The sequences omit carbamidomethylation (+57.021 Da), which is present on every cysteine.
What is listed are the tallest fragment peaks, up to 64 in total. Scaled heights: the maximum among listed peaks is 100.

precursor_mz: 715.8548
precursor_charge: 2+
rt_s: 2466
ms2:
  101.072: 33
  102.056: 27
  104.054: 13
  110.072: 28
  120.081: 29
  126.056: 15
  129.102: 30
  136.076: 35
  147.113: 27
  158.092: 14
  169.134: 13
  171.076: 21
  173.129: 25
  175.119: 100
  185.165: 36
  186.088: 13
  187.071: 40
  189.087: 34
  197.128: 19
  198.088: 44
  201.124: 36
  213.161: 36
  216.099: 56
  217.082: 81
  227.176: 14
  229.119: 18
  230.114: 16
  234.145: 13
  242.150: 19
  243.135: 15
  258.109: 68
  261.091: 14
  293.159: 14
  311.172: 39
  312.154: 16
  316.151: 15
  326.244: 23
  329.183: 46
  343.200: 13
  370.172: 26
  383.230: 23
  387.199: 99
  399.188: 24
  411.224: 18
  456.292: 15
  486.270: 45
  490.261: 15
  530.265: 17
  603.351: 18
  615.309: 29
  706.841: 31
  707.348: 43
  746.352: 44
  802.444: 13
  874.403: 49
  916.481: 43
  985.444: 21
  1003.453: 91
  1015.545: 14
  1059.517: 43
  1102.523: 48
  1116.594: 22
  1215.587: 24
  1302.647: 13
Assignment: QSLVEQMEVPDR
Certainty: 0.99
Modified residues: none
Chemical formula: C59H99N17O22S
Precursor error: +5.5 ppm
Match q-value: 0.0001
Precursor neutral mass: 1429.695 Da
Stretches of unproven order: P10-D11
What each peak is:
175.119 y1
387.199 y3
486.270 y4
615.309 y5
746.352 y6
874.403 y7
1003.453 y8
1102.523 y9
1302.647 y11
216.099 b2
329.183 b3
158.092 y1-NH3
370.172 y3-NH3
985.444 y8-H2O
198.088 b2-H2O
311.172 b3-H2O
312.154 b3-NH3
411.224 b4-NH3
101.072 a1
706.841 parent-H2O++
707.348 parent-NH3++
169.134 internal VP-CO
173.129 internal SL-CO
185.165 internal LV-CO
197.128 internal VP
201.124 internal SL
213.161 internal LV
229.119 internal VE
230.114 internal EQ-CO
258.109 internal EQ
261.091 internal ME
102.056 E immonium
104.054 M immonium

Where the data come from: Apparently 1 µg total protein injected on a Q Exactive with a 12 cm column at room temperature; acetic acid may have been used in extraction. Digestion was done with trypsin. Spectra were acquired by HCD fragmentation.